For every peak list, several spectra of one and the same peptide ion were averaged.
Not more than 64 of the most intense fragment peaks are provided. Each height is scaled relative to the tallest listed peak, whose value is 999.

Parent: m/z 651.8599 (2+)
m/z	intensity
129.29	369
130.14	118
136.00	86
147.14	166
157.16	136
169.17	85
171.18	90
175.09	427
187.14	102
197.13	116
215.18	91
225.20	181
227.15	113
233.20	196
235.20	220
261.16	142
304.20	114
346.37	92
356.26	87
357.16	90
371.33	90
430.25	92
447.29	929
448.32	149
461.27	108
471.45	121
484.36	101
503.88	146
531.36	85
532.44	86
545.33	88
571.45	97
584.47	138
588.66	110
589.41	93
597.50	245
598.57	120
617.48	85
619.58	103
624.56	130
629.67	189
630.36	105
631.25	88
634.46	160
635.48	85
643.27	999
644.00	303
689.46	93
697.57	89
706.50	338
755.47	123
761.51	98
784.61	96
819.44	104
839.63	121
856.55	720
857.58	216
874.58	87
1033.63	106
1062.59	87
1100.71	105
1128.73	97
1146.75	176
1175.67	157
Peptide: RLTLIGSDGSQR
Reliability: 99%
Modifications: none | Molecular formula: C53H95N19O19 | Intensity explained: 52%
Annotated peaks: 129.29 -> a1, 157.16 -> y1-H2O, 175.09 -> y1, 371.33 -> b3, 430.25 -> y4-NH3, 447.29 -> y4, 448.32 -> y4 isotope, 484.36 -> b4, 545.33 -> y5-NH3, 597.50 -> b5, 598.57 -> b5 isotope, 643.27 -> parent-H2O^2, 706.50 -> y7, 819.44 -> y8, 856.55 -> b8, 857.58 -> b8 isotope, 1033.63 -> y10, 1100.71 -> a11, 1128.73 -> b11, 1146.75 -> y11

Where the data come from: The specimen is from Zea mays. Fragmentation = HCD. Fragment m/z values are accurate only to about 0.5.